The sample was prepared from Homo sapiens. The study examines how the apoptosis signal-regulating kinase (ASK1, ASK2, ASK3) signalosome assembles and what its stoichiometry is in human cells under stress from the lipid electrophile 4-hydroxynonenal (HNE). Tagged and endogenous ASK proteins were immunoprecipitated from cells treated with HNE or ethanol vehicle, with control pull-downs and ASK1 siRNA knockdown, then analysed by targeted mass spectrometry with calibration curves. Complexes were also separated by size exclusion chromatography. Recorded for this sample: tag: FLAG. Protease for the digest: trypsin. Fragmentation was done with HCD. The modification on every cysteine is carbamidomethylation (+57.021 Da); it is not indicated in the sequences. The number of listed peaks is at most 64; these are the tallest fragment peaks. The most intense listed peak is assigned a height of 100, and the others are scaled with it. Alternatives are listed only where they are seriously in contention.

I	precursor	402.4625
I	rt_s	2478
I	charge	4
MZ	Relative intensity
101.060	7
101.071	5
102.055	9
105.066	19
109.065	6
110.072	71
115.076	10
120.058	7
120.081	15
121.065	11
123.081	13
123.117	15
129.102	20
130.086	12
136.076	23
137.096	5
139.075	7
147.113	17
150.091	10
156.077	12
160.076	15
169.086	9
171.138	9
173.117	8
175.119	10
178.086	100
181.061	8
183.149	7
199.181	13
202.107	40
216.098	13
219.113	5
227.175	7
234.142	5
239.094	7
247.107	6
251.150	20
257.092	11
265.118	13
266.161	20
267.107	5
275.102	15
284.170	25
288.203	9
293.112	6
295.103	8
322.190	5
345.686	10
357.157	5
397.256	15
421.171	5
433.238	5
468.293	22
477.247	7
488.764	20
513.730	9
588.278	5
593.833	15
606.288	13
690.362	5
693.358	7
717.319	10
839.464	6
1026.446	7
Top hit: [+42.0106]-YSQPLHEEIALHK, very strong
Calculated monoisotopic mass: 1605.8151 Da; Mass error: +3.6 ppm; Bond coverage: 9 of 12; Neutral mass: 1605.821 Da
Ion assignments: 147.11 (y1), 284.17 (y2), 397.26 (y3), 468.29 (y4), 839.46 (y7), 488.76 (y8++), 593.83 (y10++), 293.11 (b2), 421.17 (b3), 1026.45 (b8), 513.73 (b8++), 129.10 (y1-H2O), 130.09 (y1-NH3), 266.16 (y2-H2O), 275.10 (b2-H2O), 178.09 (a1), 265.12 (a2), 216.10 (internal SQ), 251.15 (internal LH), 267.11 (internal HE), 322.19 (internal ALH), 477.25 (internal PLHE), 606.29 (internal PLHEE), 101.07 (imm(Q)), 102.06 (imm(E)), 110.07 (imm(H)), 136.08 (imm(Y))